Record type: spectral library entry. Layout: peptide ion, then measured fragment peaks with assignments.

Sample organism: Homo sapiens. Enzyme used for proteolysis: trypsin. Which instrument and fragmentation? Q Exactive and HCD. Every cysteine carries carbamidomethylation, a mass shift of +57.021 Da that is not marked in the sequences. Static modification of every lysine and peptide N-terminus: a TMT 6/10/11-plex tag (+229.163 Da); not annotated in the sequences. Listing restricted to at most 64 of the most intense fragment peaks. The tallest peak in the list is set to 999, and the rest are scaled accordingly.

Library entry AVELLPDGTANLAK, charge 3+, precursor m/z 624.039
120.081 39
133.043 28
136.076 26
175.119 38
185.092 68 int PD-CO
186.087 46 int AN
188.159 25
200.139 57 int NL-CO
201.123 24
212.103 25
213.087 176 int PD
228.134 29 int NL
230.170 344 intact tag
248.180 92
270.108 175 int PDG
273.212 37 a1
301.207 134 b1
322.187 152
325.151 50
327.130 38
335.135 66
343.161 39
353.145 242
371.156 48 int PDGT
372.280 37 a2
375.273 24
376.275 538 y1
396.187 38
400.276 146 b2
424.182 35
431.282 33
446.310 39
447.313 823 y2
457.296 41
488.234 65
489.359 87
501.323 83 a3
528.316 27
529.318 836 b3
538.224 26
552.755 49
553.258 91
556.235 48 int PDGTAN
560.397 209 y3
570.380 35
588.274 68
614.407 105 a4
641.400 50
642.402 999 b4
657.413 70 y4-NH3
674.439 260 y4
685.407 27
717.469 40
727.491 103 a5
728.443 47 y5-NH3
734.921 29
745.477 83 y5
754.483 38
755.486 917 b5
886.522 38 y7-NH3
926.446 49
967.569 43 b7
1001.544 27 y8-NH3
1024.587 30 b8
Reliability: 0.99

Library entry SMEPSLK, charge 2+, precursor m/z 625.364
120.081 26
136.076 81
158.092 15
173.150 61
175.119 123
175.156 25
186.153 68
188.160 73
227.102 15
229.167 27
230.170 999 intact tag
240.098 23
248.181 375
269.125 15
287.192 13
289.207 77 a1
301.244 72
313.244 16
316.007 13
317.202 143 b1
329.239 51
343.254 12
357.731 23
365.239 14
375.272 19
376.275 312 y1
412.263 116
420.248 29 a2
426.261 62
448.243 106 b2
473.329 61
478.284 15
485.295 14
489.359 113 y2
505.319 17
516.315 16
518.328 23
549.289 141 a3
562.337 20
577.285 297 b3
616.359 24 p-H2O²⁺
630.357 21
632.324 24
646.343 15
673.444 438 y4
684.367 14
698.472 15
733.373 48 a5
761.369 133 b5
763.901 27
772.913 25
802.486 26 y5
846.455 22 a6
874.456 20 b6
892.461 24
933.531 50 y6
1020.564 28
1074.580 29
1076.606 28
1091.601 82
1092.602 161
1094.610 155
1095.609 197
1166.074 17
Reliability: 0.98

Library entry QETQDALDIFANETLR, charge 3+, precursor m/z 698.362
120.081 291 immonium F
136.076 68
158.092 67 y1-NH3
159.076 45 int DA-CO
175.119 308 y1
186.087 44 int AN
187.071 50 int DA
187.144 49
191.118 50 int FA-CO
201.123 145 int LD-CO
212.103 43
219.113 46 int FA
226.082 53
227.066 57
229.118 116 int LD
230.170 274 intact tag
233.165 50
244.093 189 int QD
248.181 61
271.176 59 y2-NH3
271.660 52
285.658 150
288.203 78 y2
294.662 72
300.155 70 int DAL
315.130 43 int QDA
327.130 54 int TQD-H2O
328.113 53
330.234 62 a1
345.140 89 int TQD
349.687 92
358.229 260 b1
372.223 44 y3-NH3
376.275 130
389.250 174 y3
393.233 42
398.687 122
407.200 102
416.205 167
451.724 51
459.276 72 a2
487.271 480 b2
506.318 67
518.293 74 y4
560.324 47 a3
570.308 164 b3-H2O
588.319 362 b3
605.345 48
615.307 54 y5-NH3
632.336 255 y5
653.386 108
688.383 53 a4
703.373 502 y6
716.377 214 b4
814.377 62 b5-NH3
831.404 999 b5
850.441 762 y7
885.417 48 b6-NH3
902.442 527 b6
963.525 241 y8
1015.527 63 b7
1078.552 296 y9
1130.552 507 b8
1191.636 57 y10
Reliability: 0.99

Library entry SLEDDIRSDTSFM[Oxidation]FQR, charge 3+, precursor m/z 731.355
120.081 202 immonium F
158.092 45 y1-NH3
175.119 229 y1
185.140 48
188.160 35
229.129 127
230.170 251 intact tag
231.113 29
248.181 41
253.166 109
268.140 33
269.124 39
276.134 35 int FQ
286.151 69 y2-NH3
287.159 34
289.207 49 a1
303.177 32 y2
317.202 140 b1
402.291 40 a2
416.192 38 y6²⁺
430.286 100 b2
433.219 73 y3-NH3
448.230 53
450.246 60 y3
472.252 132 int DIRS
476.226 32
531.334 33 a3
533.283 59 y4-CH4SO
559.331 120 b3
602.371 40
605.285 31
630.818 106 b9²⁺
648.329 30
660.332 29
661.336 64
670.341 837 y11-CH4SO²⁺
674.356 289 b4
680.353 43 y5-CH4SO
695.331 29
702.342 99 y11²⁺
710.022 187 p-CH4SO³⁺
710.356 272 p-CH4SO³⁺ 13C
717.398 100
724.856 64 b11²⁺
727.855 69
767.384 62 y6-CH4SO
771.374 43 b5-H2O
779.405 118
784.394 203
788.382 35
789.383 999 b5
798.392 76 b12²⁺
807.399 44
839.910 55
840.411 64
868.432 204 y7-CH4SO
890.437 48
902.468 46 b6
977.460 48
983.461 58 y8-CH4SO
985.967 108
1070.490 158 y9-CH4SO
1166.562 28
1209.564 53
Reliability: 0.99

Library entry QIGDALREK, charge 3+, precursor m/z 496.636
120.081 101
136.076 137
157.133 68
169.134 25
173.149 49
175.119 83
176.160 58
186.153 48
188.159 77
229.167 24
230.170 999 intact tag
247.197 24
248.181 430
253.166 27 y2²⁺
301.689 24
313.245 24
315.260 54
322.700 53 y3-NH3²⁺
330.234 131 a1
331.215 50 y3²⁺
336.205 24
343.254 62
358.229 287 b1
365.239 64
376.276 464 y1
422.772 29
423.274 954 y5²⁺
433.297 45
465.313 24
471.313 116 b2
480.314 119
480.787 26 y6²⁺
487.273 23
487.308 77 y2-H2O
488.284 52
489.288 82
489.360 28
505.319 337 y2
528.334 72 b3
565.830 150
566.321 98
571.375 45
602.371 72
616.379 23
621.358 72
629.870 71
633.393 25
643.361 803 b4
644.393 213 y3-NH3
656.876 87
665.387 348
665.888 533
667.392 289
687.414 78
688.416 117
691.423 49
714.398 259 b5
757.476 45 y4-NH3
765.438 26
1171.640 128
1173.641 169
1175.646 24
1177.666 51
1179.660 78
Reliability: 0.99

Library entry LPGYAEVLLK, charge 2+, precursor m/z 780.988
120.081 157
136.076 86 immonium Y
155.081 50
158.092 44
159.091 45
173.149 54
175.119 162
175.156 28
176.160 48
186.152 37
188.160 53
197.129 29
229.166 32
230.170 999 intact tag
248.180 243
305.160 37
315.259 312 a1
318.145 53 int PGY
343.254 390 b1
365.238 37
376.198 50
376.275 290 y1
377.239 45
389.182 37 int PGYA
435.272 83
442.322 35
472.219 28
477.323 29
489.359 169 y2
490.230 30
506.280 23
515.303 26
518.224 92 int PGYAE
519.811 33
571.366 34
602.443 153 y3
617.293 59 int PGYAEV
632.394 43 a4
635.322 37
636.326 49
660.391 30 b4
689.329 56
701.510 74 y4
730.375 51
731.431 24 b5
734.901 39
747.381 24
748.393 188
757.443 39
818.432 23
830.554 40 y5
843.457 28
860.473 109 b6
863.456 28
901.596 44 y6
959.535 55 b7
1060.513 31
1061.514 53
1072.624 37 b8
1218.727 259 y9
1337.643 44
1339.651 71
1403.853 41
1406.862 29
Reliability: 0.99